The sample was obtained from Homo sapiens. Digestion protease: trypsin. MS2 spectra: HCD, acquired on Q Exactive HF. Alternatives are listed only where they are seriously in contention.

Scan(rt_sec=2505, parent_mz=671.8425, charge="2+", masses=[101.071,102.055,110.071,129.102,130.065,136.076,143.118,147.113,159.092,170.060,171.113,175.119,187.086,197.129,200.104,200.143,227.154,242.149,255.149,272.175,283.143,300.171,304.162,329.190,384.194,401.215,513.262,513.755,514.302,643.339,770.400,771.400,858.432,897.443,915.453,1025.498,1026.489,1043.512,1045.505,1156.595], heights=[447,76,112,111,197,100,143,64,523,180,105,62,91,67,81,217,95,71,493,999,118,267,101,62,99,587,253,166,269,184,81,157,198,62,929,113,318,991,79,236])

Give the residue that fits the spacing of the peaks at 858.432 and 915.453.
Spacing 57.021 -> glycine (G), residue mass 57.021.

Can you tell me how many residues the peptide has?
Number of residues: 11.

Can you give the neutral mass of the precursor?
Neutral mass: 1341.670 Da; formula: (m/z − 1.00728) × 2.

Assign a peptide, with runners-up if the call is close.
WLQGSQELPRE [very strong, 99%]

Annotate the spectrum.
272.18 [a2], 1043.51 [y9], 915.45 [y8], 401.22 [y3], 159.09 [immonium W], 101.07 [immonium Q], 1026.49 [y9-NH3], 514.30 [y4], 300.17 [b2], 1156.60 [y10], 858.43 [y7], 643.34 [y5], 771.40 [y6], 1025.50 [y9-H2O], 304.16 [y2], 102.06 [immonium E], 242.15 [internal LQ], 897.44 [y8-H2O]

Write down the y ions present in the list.
y2, y3, y4, y5, y6, y7, y8, y9 and y10.

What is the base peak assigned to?
m/z 272.175 = a2; the first 2 residues (WL), charge 1+, minus CO.

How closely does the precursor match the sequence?
Expected m/z 671.8411; deviation +2.0 ppm.